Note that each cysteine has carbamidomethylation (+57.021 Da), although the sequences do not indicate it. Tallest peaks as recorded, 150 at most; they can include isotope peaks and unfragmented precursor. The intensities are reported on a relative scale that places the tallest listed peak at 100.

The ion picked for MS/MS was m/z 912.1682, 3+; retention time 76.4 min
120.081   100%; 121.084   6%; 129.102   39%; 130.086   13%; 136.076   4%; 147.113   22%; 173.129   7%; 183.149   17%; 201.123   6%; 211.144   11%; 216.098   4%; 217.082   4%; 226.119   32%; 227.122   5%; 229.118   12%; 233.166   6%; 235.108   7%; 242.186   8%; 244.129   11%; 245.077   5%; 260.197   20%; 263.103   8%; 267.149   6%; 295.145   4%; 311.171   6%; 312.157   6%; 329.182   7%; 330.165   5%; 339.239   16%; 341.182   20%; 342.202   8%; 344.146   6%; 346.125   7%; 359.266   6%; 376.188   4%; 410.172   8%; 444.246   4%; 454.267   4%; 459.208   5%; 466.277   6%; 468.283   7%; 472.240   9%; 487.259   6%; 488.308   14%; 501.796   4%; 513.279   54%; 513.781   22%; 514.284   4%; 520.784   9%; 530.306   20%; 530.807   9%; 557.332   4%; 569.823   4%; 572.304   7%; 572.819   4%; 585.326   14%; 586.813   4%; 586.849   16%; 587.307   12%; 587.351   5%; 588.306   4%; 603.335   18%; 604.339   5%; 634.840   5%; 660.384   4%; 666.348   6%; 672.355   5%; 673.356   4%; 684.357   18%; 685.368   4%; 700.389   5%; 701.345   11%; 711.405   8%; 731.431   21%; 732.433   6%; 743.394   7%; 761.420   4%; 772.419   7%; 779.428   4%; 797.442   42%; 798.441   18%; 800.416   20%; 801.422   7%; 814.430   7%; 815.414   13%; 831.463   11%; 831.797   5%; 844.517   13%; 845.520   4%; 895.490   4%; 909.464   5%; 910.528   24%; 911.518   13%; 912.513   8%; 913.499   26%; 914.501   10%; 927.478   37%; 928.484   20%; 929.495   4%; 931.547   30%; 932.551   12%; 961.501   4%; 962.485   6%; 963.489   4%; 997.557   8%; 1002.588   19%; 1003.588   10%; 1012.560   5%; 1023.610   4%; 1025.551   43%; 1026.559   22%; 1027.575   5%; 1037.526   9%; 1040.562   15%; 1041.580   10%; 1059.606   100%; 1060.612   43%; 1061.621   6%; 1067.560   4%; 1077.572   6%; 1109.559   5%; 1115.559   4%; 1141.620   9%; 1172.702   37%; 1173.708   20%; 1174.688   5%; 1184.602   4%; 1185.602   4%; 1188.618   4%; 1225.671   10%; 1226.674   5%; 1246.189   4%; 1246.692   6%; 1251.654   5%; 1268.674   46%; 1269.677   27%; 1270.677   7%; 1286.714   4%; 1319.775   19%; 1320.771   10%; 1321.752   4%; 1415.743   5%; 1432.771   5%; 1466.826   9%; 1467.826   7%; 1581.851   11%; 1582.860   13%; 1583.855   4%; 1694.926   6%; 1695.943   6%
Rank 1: (carb)-SLPIKESEIIDFFLGASLKDEVLK
Chance of being right: 99%
Other candidates: nothing close
Mods: carbamylation on the N-terminus
Formula: C126H204N28O39
Mass error: -0.5 ppm
Cleavages seen: 20 of 23
From protein: Small ribosomal subunit protein uS5 (RPS2, P15880)
Residues: 85-108
Protein's organism: Homo sapiens
Measured neutral mass: 2733.483 Da
Order taken from the database: S1-L2, K5-E6, S7-E8
Annotation:
147.113,y1
260.197,y2
359.266,y3
488.308,y4
603.335,y5
731.431,y6
844.517,y7
931.547,y8
466.277,y8^2
1002.588,y9
501.796,y9^2
1059.606,y10
530.306,y10^2
586.849,y11^2
660.384,y12^2
1466.826,y13
1581.851,y14
1694.926,y15
1012.560,y18^2
1246.189,y22^2
244.129,b2
341.182,b3
454.267,b4
711.405,b6
927.478,b8
1040.562,b9
520.784,b9^2
1268.674,b11
634.840,b11^2
1415.743,b12
1188.618,b21^2
129.102,y1-H2O
130.086,y1-NH3
242.186,y2-H2O
585.326,y5-H2O
226.119,b2-H2O
909.464,b8-H2O
1251.654,b11-NH3
173.129,int SL-CO
183.149,int LP-CO
201.123,int SL
211.144,int LP
216.098,int GAS
217.082,int ES
229.118,int ID
235.108,int DF-CO
245.077,int DE
263.103,int DF
267.149,int FF-CO
295.145,int FF
312.157,int SEI-H2O
329.182,int LGAS
330.165,int SEI
339.239,int PIK
342.202,int IID
344.146,int DEV
346.125,int ESE
376.188,int IDF
410.172,int DFF
444.246,int SLKD
459.208,int ESEI
468.283,int PIKE
472.240,int KDEV
684.357,int PIKESE
120.081,F immonium
121.084,F immonium isotope
227.122,b2-H2O isotope
530.807,y10^2 isotope
587.351,y11^2 isotope
604.339,y5 isotope
732.433,y6 isotope
845.520,y7 isotope
928.484,b8 isotope
929.495,b8 2nd isotope
932.551,y8 isotope
1003.588,y9 isotope
1060.612,y10 isotope
1061.621,y10 2nd isotope
1246.692,y22^2 isotope
1269.677,b11 isotope
1270.677,b11 2nd isotope
1467.826,y13 isotope
1582.860,y14 isotope
1583.855,y14 2nd isotope
1695.943,y15 isotope

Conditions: The sample originates from Homo sapiens. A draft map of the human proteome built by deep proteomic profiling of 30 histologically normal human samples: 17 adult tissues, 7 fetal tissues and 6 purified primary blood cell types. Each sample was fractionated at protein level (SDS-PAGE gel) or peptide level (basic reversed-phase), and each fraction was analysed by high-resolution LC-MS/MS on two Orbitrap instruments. Sample details: clinical group: histologically normal; time: adult; material: natural killer cells; extract: basic reversed-phase peptide fractionation; method: basic reversed-phase fractionation, LTQ Orbitrap Elite; fraction: 08. Frag. method: HCD.